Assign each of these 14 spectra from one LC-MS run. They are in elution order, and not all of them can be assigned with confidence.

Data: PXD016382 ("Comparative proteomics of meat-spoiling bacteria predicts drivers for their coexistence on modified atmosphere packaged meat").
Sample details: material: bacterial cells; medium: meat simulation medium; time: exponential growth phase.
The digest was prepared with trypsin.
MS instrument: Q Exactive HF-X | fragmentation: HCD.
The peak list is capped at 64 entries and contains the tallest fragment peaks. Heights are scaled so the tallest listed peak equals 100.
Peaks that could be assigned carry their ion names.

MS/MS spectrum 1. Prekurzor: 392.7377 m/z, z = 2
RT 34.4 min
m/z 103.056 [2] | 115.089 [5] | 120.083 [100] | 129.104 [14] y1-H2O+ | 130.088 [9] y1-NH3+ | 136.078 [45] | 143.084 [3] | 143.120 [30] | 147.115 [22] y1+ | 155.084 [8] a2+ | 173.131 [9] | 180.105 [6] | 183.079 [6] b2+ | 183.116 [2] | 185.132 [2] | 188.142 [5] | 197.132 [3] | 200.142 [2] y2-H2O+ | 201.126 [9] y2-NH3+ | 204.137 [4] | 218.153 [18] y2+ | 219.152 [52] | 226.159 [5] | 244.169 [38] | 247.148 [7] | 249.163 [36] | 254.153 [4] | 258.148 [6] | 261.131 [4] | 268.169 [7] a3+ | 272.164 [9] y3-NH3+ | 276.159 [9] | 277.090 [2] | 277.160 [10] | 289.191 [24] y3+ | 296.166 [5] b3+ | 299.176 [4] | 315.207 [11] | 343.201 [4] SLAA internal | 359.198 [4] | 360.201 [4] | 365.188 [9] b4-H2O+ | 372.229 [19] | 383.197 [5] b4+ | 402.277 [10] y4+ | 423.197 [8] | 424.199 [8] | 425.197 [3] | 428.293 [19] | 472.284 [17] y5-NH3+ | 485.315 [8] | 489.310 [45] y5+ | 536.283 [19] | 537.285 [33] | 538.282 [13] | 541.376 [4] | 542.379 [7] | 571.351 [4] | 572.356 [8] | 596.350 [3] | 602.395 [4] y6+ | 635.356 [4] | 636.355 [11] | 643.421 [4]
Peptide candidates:
* (pyro)-EAISLAAK | moderate, 75%
* another sequence or form | very weak, 25%

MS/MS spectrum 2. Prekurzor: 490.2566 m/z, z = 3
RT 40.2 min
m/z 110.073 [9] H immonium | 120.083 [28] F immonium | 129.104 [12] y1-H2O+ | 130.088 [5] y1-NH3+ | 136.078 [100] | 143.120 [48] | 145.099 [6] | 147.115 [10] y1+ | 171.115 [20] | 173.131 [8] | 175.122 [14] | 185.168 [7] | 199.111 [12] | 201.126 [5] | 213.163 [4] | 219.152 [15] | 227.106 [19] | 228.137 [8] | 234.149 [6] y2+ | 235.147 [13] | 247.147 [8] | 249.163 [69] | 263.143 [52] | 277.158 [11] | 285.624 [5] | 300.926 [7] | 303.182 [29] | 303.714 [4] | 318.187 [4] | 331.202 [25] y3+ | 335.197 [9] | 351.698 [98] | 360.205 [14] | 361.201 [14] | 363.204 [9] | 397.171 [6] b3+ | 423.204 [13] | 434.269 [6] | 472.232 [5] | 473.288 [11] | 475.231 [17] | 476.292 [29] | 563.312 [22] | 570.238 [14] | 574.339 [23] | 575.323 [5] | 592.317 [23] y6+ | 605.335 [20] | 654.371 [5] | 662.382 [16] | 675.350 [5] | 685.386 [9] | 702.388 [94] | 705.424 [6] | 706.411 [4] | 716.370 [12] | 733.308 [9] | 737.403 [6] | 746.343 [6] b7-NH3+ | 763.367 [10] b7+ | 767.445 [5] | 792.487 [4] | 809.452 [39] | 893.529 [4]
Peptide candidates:
* QMHPTPALGGFPSK via the M+1 peak | moderate, 70%
* another sequence or form | very weak, 30%

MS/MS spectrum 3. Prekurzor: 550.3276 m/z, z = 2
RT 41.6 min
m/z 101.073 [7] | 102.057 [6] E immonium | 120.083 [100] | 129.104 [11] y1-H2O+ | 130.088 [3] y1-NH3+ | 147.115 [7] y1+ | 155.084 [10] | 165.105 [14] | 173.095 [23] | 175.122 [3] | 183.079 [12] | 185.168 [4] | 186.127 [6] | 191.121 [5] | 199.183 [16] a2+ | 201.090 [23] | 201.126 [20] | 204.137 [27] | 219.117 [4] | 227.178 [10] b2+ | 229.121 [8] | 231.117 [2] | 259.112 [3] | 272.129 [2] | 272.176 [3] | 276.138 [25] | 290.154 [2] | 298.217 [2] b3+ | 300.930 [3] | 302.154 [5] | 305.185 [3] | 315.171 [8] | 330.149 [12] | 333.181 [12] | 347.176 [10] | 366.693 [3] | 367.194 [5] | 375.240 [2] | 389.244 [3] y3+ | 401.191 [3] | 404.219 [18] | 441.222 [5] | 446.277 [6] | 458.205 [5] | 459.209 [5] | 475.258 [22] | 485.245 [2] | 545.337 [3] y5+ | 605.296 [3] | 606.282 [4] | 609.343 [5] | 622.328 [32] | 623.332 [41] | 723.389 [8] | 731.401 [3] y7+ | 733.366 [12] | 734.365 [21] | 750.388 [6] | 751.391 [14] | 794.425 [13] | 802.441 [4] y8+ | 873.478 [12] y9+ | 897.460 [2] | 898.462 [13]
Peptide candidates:
* ILAAAN(deam)GVIEK | moderate, 75%
* another sequence or form | very weak, 25%

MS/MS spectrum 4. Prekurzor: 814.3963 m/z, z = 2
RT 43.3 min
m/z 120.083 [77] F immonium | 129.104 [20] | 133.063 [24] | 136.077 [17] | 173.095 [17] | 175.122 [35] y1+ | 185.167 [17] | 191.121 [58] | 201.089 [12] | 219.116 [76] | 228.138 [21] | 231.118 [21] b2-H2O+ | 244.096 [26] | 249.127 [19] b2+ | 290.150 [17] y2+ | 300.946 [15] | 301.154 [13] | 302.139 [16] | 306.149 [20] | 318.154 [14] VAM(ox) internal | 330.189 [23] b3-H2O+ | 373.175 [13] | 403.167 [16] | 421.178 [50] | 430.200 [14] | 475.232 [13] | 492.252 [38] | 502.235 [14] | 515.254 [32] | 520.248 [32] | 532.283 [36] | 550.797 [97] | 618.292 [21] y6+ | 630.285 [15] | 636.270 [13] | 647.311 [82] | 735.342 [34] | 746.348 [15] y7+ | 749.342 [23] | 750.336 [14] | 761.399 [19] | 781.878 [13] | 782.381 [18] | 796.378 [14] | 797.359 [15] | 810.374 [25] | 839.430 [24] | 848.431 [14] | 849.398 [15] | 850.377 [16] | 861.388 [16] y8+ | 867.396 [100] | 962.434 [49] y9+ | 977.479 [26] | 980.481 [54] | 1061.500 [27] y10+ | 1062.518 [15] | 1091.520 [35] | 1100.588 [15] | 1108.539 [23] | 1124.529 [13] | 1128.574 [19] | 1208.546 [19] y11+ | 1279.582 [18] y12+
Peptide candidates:
* FTVAM(ox)VTDQGGVDDR via the M+1 peak | strong, 90%
Molecular formula: C67H107N19O26S; Theoretical neutral mass: 1625.7355 Da; Bond coverage: 10 of 14; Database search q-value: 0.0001; From protein: BMP family ABC transporter substrate-binding protein (nupN, A0A1D2KQK5); Organism: Brochothrix thermosphacta

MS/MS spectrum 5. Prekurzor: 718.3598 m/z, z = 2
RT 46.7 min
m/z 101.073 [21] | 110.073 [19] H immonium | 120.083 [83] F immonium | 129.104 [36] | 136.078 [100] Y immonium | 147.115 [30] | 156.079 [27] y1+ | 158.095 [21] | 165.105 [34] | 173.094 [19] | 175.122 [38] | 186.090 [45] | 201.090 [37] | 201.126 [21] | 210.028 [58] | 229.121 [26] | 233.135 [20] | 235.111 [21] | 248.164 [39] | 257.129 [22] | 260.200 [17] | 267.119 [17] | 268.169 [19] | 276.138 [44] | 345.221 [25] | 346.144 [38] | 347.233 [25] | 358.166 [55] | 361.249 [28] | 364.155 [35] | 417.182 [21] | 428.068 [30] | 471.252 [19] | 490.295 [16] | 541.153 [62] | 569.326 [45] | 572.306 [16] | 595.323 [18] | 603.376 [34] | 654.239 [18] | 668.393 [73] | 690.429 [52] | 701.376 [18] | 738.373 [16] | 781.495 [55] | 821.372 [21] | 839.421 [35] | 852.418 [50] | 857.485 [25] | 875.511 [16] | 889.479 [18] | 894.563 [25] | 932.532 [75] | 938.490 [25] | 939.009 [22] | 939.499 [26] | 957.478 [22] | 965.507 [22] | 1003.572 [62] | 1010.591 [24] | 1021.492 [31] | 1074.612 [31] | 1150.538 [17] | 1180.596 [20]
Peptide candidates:
* IGQGVEFDYATVH | very weak, 35%
* another sequence or form | moderate, 65%

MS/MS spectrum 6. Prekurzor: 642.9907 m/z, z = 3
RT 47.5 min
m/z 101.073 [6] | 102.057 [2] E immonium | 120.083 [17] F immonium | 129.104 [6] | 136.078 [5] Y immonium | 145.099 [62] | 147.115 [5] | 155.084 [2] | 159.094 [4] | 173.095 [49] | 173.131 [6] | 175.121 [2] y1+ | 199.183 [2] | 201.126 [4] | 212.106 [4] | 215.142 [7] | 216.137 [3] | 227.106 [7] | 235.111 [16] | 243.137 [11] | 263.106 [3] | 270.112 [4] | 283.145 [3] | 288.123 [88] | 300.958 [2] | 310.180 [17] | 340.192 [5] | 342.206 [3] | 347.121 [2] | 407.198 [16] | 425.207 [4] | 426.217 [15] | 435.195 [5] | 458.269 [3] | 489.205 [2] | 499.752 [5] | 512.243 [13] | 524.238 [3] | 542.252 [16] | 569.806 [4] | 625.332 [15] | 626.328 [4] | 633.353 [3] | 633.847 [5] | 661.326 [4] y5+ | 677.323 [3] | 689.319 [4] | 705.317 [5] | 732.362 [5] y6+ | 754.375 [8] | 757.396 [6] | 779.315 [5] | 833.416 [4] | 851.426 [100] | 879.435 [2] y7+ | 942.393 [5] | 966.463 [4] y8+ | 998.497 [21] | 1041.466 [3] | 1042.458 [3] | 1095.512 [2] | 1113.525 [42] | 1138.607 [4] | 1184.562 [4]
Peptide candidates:
* ADKNTYPGLSFAEVEER via the M+1 peak | moderate, 65%
* another sequence or form | very weak, 35%

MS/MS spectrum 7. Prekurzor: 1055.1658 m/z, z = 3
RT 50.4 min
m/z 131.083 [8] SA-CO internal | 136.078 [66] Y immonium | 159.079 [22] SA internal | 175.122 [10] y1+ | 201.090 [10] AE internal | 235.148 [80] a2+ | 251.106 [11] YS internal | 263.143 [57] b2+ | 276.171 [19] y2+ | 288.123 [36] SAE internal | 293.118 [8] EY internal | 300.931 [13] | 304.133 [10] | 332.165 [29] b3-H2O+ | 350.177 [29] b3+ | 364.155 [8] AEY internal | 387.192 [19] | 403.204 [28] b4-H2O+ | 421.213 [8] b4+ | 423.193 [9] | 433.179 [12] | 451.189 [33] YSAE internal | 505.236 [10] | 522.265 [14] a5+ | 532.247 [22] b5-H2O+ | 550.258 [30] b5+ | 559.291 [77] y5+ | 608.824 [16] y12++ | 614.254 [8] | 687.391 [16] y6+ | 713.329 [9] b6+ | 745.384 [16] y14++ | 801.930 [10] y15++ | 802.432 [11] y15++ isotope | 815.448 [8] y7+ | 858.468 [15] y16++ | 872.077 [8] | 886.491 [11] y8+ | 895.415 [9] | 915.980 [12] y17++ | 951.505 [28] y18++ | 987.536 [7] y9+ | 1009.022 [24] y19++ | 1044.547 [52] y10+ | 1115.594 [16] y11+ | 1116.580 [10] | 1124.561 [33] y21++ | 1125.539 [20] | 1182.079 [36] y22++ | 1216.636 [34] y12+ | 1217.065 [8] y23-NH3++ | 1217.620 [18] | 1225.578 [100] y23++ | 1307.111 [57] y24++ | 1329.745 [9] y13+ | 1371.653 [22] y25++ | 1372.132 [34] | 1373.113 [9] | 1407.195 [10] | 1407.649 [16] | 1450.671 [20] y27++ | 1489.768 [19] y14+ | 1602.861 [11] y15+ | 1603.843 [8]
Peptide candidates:
* VYSAEYSDC(cam)ADADIIC(cam)ITAGTAQKPGETR via the M+1 peak | very strong, 99%
Molecular formula: C132H208N36O50S2; Theoretical neutral mass: 3161.4281 Da; Bond coverage: 24 of 28; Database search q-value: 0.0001; From protein: L-lactate dehydrogenase (ldhL, A0A2X0QLU9); Organism: Brochothrix thermosphacta

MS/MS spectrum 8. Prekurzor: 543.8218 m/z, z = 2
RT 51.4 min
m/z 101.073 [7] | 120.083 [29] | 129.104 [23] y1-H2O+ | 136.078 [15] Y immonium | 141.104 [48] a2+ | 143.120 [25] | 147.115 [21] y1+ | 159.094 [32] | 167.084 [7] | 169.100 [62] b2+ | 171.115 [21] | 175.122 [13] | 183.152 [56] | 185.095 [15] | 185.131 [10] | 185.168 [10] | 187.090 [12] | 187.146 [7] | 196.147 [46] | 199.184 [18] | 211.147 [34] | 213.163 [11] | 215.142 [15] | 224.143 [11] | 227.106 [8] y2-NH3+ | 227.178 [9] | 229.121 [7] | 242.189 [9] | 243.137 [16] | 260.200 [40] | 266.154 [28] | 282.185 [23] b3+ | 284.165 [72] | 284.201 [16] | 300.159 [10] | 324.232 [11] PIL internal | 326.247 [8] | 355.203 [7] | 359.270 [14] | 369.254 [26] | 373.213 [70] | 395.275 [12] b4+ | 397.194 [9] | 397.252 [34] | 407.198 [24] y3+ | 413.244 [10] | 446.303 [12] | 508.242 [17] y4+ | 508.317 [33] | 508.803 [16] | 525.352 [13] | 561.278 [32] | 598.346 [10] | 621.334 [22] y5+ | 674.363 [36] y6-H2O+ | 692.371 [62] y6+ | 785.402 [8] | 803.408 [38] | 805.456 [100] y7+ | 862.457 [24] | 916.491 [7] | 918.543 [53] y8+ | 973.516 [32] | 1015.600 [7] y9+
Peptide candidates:
* APILALTYN(-nh3)K | moderate, 75%
* another sequence or form | very weak, 25%

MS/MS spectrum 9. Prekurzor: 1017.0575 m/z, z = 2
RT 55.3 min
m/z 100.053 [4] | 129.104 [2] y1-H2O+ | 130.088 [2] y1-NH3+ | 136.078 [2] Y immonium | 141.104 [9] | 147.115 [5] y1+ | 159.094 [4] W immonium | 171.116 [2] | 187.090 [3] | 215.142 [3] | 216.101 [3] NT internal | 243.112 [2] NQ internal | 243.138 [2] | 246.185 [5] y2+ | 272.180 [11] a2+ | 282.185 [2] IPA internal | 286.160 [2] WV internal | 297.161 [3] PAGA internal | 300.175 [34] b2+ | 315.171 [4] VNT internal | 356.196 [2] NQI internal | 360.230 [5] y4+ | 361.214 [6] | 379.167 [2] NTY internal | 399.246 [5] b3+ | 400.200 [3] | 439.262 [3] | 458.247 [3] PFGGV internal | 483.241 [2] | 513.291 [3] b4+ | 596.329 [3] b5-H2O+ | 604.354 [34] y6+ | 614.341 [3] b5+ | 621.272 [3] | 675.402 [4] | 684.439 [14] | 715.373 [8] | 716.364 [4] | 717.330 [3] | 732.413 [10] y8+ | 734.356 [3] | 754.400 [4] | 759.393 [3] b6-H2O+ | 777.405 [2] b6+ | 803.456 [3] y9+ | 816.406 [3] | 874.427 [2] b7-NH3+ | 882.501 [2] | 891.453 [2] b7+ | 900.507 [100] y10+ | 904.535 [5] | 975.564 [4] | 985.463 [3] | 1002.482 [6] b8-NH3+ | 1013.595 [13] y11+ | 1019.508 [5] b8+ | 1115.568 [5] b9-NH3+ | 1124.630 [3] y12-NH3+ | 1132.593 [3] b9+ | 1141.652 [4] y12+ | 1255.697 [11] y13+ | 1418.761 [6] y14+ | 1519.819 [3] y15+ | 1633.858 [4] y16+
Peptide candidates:
* IWVNTYNQIPAGAPFGGVK via the M+1 peak | very strong, 99%
Molecular formula: C96H142N24O25; Theoretical neutral mass: 2031.0578 Da; Bond coverage: 14 of 18; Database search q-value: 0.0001; From protein: Putative aldehyde dehydrogenase AldA (BTBSAS_90104, A0A1D2JTI4); Organism: Brochothrix thermosphacta

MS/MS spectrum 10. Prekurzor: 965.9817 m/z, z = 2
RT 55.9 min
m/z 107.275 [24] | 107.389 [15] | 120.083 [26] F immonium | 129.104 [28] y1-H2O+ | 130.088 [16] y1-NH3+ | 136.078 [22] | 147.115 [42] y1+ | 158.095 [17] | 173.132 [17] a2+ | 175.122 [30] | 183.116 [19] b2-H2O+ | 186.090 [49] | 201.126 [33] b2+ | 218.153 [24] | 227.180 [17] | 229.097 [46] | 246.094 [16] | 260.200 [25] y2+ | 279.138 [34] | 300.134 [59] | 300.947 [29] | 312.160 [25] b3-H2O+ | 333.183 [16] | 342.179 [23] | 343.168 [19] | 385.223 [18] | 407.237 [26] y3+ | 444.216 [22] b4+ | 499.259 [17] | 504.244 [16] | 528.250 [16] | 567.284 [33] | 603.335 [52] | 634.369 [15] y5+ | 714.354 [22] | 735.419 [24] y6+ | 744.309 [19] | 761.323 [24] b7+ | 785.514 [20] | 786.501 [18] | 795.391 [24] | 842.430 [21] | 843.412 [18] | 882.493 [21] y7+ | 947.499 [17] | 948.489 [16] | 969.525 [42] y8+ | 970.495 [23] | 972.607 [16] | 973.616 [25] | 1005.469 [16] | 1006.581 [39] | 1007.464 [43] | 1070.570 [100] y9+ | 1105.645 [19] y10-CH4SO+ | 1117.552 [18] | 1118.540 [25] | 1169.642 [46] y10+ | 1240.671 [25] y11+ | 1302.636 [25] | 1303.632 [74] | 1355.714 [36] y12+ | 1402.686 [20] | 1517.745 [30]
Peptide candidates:
* VTENMDAVTSFTNLM(ox)LK via the M+1 peak | very strong, 99%
Molecular formula: C82H136N20O29S2; Theoretical neutral mass: 1928.9224 Da; Bond coverage: 13 of 16; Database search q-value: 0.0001; From protein: GntR family transcriptional regulator (BTBSAS_10168, A0A1D2KX73); Organism: Brochothrix thermosphacta

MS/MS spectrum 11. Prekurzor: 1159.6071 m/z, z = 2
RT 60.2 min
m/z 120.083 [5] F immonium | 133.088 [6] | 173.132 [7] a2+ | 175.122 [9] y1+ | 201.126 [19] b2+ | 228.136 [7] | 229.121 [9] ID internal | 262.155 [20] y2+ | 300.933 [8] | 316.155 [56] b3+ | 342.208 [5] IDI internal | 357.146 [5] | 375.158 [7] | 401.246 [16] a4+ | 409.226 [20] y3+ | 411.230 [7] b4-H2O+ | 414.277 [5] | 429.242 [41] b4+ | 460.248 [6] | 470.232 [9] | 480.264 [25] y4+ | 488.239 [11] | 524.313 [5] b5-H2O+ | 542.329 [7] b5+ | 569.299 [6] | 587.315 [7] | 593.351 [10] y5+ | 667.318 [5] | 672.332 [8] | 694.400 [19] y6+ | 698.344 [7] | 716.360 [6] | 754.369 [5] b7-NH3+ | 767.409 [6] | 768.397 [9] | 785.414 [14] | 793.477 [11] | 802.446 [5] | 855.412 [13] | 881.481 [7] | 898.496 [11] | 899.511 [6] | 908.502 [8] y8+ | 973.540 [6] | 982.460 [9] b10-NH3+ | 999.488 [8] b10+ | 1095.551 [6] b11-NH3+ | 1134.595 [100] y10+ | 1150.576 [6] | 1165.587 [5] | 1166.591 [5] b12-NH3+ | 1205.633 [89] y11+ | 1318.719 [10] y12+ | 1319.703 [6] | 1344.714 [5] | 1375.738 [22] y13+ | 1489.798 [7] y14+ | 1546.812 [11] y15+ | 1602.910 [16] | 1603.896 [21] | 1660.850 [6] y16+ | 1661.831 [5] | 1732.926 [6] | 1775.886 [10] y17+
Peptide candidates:
* SIDIIDNGNGIAPEDVTLAFSR via the M+1 peak | very strong, 99%
Molecular formula: C100H161N27O36; Theoretical neutral mass: 2316.1598 Da; Bond coverage: 18 of 21; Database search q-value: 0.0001; From protein: DNA mismatch repair protein MutL (mutL, A0A2X0S420); Organism: Brochothrix thermosphacta

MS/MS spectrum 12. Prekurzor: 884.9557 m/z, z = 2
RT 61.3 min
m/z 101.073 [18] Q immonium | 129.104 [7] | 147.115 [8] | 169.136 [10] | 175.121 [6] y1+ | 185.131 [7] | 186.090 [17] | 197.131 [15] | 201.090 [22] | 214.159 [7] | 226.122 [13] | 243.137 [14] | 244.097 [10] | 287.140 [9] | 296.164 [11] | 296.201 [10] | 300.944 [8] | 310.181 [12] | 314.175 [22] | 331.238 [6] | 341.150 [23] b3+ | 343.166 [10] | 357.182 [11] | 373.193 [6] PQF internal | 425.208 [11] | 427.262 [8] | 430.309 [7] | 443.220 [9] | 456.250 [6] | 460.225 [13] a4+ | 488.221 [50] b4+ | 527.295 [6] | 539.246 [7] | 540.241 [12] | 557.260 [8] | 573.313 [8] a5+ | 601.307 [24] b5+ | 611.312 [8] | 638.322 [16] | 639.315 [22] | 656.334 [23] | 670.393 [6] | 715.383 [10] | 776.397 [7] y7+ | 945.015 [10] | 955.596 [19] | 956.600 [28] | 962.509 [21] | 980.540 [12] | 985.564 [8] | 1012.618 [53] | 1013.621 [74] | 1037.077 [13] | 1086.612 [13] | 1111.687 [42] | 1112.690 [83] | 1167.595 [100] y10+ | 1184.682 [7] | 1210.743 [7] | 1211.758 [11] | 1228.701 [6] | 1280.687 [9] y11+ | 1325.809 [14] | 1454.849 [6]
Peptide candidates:
* DPQFIPFFGSSELQR via the M+1 peak | moderate, 70%
* another sequence or form | very weak, 30%

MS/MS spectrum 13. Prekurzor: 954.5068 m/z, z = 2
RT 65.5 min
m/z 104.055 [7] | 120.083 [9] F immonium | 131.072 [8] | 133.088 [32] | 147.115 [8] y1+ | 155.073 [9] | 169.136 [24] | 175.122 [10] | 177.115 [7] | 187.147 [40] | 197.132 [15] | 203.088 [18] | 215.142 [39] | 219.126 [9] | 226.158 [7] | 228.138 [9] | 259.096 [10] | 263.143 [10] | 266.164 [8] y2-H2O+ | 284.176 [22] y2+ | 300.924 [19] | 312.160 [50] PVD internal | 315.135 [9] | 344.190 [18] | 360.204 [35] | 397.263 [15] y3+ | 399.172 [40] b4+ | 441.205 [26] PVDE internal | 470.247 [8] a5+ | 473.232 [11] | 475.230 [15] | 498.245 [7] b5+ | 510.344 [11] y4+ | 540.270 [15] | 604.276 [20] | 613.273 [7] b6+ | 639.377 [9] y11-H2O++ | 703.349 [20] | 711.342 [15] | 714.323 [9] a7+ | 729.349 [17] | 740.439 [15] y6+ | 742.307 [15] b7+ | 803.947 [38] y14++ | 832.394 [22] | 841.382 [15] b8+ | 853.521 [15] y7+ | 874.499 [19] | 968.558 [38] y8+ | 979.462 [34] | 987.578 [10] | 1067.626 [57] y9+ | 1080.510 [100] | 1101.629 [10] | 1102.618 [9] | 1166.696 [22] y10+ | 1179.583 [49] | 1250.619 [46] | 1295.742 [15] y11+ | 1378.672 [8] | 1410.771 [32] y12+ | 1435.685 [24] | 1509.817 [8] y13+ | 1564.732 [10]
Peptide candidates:
* N(-nh3)GFPVDEVVDLTEILHK | moderate, 70%
* another sequence or form | very weak, 30%

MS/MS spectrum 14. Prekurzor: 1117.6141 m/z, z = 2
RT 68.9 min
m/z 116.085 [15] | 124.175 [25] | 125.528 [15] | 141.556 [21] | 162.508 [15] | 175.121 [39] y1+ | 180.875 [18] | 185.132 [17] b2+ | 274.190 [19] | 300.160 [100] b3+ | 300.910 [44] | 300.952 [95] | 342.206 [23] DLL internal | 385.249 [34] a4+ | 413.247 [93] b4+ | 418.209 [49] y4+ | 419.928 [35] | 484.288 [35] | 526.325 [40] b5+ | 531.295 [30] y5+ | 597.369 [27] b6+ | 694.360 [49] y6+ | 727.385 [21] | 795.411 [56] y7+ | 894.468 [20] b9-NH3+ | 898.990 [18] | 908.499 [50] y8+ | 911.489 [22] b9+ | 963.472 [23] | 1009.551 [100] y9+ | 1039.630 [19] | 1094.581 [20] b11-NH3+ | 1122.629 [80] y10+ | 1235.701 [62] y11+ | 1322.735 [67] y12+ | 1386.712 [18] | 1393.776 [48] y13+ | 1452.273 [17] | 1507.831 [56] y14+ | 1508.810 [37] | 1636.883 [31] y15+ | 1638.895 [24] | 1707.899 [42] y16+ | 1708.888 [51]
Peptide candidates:
* LADLLAENASLLTLTYLGGER via the M+1 peak | weak, 50%
* LADLLAEN(deam)ASLLTLTYLGGER | very weak, 35%
* another sequence or form | very weak, 15%
A deamidated peptide is hard to tell from a heavier isotope of the unmodified one.
From protein: Enoyl-[acyl-carrier-protein] reductase [NADH] (fabI, A0A1D2KV25); Organism: Brochothrix thermosphacta